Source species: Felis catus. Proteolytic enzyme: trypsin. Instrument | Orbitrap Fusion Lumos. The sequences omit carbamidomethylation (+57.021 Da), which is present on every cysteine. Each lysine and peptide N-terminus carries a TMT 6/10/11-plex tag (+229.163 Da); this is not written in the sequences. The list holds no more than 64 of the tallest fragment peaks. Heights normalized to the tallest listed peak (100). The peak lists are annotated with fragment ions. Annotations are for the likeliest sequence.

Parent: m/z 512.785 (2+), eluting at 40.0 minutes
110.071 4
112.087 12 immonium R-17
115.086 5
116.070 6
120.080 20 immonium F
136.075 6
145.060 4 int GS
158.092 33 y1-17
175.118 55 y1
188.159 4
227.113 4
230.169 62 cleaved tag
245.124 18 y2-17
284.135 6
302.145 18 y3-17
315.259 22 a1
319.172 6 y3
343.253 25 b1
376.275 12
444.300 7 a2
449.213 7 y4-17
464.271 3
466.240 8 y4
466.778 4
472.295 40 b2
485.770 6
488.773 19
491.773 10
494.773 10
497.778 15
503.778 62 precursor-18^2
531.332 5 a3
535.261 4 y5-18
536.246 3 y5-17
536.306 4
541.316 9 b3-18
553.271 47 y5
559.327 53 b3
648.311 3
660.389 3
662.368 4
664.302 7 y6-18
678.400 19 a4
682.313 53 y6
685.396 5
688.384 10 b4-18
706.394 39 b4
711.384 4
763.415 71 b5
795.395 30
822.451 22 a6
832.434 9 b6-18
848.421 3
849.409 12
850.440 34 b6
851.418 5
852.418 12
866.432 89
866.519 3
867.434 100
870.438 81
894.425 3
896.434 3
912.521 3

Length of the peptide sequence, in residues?
Peptide length = 7 residues.

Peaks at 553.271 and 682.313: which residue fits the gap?
The spacing comes out at 129.042. That corresponds to glutamate (E), residue mass 129.043.

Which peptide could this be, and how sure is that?
IESFGSR, probability 99%

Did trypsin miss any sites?
None were missed.

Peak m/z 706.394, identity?
Ion: b4. m/z: 706.394. Corresponds to the first 4 residues (IESF), charge 1+.